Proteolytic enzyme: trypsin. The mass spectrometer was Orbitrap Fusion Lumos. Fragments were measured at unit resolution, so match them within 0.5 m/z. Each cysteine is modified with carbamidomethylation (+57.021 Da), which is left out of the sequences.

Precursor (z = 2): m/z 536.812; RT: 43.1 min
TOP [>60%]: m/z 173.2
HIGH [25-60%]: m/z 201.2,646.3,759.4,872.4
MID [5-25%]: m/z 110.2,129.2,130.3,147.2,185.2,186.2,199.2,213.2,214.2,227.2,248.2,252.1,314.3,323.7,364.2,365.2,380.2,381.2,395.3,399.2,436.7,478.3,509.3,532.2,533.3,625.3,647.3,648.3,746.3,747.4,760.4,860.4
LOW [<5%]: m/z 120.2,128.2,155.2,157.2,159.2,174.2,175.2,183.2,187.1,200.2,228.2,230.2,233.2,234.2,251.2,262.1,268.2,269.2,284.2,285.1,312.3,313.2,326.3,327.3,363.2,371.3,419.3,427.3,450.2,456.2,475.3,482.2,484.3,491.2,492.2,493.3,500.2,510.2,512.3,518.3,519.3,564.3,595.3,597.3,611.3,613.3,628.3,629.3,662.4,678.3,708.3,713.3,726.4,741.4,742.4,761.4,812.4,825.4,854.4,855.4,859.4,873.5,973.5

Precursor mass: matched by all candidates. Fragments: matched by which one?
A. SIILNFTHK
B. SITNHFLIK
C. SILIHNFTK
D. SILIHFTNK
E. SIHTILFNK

Candidate C: SILIHNFTK.

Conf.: 99%
Peak assignments:
ion	m/z
Imm-H	110.2
Imm-F	120.2
y1-H2O	129.2
y1	147.2
a2	173.2
b2	201.2
y2-H2O	230.2
y2	248.2
b3	314.3
y5 2+	323.7
y3	395.3
a4	399.2
b4	427.3
y7 2+	436.7
y4-H2O	491.2
y4-NH3	492.2
y4	509.3
y4 13C	510.2
y5-H2O	628.3
y5	646.3
y5 13C	647.3
b6	678.3
y6-NH3	742.4
y6	759.4
y6 13C	760.4
y7-H2O	854.4
y7	872.4
y7 13C	873.5